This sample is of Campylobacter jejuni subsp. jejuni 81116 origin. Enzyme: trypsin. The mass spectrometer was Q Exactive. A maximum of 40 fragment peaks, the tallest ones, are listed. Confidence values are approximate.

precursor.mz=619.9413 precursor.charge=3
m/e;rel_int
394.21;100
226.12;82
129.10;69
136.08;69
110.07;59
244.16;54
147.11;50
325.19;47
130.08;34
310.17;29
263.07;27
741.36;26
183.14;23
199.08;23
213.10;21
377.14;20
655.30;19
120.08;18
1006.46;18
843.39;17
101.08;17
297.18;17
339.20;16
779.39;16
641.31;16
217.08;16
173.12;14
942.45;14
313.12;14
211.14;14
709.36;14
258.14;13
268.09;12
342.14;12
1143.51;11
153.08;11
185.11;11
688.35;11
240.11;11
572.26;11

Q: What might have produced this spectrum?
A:
  M(ox)DNPLQHYTADM(ox)VYK: 0.99

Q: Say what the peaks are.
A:
y1-H2O: 129.10
imm Y: 136.08
imm H: 110.07
y1: 147.11
int NPL: 325.19
b2: 263.07
y12^2: 741.36
y8: 1006.46
y7: 843.39
int PLQ: 339.20
y7-CH4SO: 779.39
y8-CH4SO: 942.45
y12-CH4SO^2: 709.36
y9: 1143.51
y9^2: 572.26